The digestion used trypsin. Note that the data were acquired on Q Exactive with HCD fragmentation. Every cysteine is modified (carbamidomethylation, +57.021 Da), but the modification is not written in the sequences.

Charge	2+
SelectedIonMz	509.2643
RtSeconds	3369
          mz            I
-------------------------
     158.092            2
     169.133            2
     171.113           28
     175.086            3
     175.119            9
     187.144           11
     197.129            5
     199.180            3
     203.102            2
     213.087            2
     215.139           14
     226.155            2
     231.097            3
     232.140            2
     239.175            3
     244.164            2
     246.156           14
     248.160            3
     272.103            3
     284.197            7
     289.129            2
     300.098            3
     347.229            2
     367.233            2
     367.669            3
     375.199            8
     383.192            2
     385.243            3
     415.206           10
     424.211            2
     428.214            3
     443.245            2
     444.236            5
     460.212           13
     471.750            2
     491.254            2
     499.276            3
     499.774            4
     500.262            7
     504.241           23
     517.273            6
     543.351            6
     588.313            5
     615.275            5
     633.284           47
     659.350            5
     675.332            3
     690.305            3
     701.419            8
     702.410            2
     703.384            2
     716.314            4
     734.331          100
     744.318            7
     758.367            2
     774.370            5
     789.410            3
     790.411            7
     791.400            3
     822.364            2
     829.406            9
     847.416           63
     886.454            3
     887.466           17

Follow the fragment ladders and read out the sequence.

Converting the precursor at m/z 509.2643 (2+) to neutral mass gives 1016.514 Da.

The y ladder begins at 19.018 (water plus a proton) and is read from the C-terminus:
y1 175.119: +156.101 = R
y2 246.156: +71.037 = A
y3 375.199: +129.043 = E
y4 504.241: +129.042 = E
y5 633.284: +129.043 = E
y6 734.331: +101.047 = T
y7 847.416: +113.085 = L/I
Step from the final y ion to the whole peptide (MH+): 170.11 = a gap (could be A + V, or G + L/I, in either order)

Start at 1.007 (a proton) and follow the b series from the N-terminus:
b2 171.113: +170.106 = a gap (could be A + V, or G + L/I, in either order)
b3 284.197: +113.084 = L/I
b4 385.243: +101.046 = T

Sequence with mass gaps: <170.106>LTEEEAR. Read L as L or I.

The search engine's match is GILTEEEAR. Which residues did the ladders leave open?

GI accounts for the 170.106 gap (calc. 170.106).
The peptide's calculated mass is 1016.514 Da.

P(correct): 0.99
Marked peaks: 175.12 y1 +R, 246.16 y2 +A, 375.20 y3 +E, 504.24 y4 +E, 633.28 y5 +E, 734.33 y6 +T, 367.67 y6++, 847.42 y7 +L, 424.21 y7++, 171.11 b2 +GI, 284.20 b3 +L, 385.24 b4 +T, 158.09 y1-NH3, 615.28 y5-H2O, 829.41 y7-H2O, 415.21 y7-H2O++, 471.75 y8-H2O++, 367.23 b4-H2O, 500.26 prec-H2O++, 187.14 internal-LT-CO, 197.13 internal-LT-H2O, 203.10 internal-TE-CO, 213.09 internal-TE-H2O, 215.14 internal-LT, 231.10 internal-TE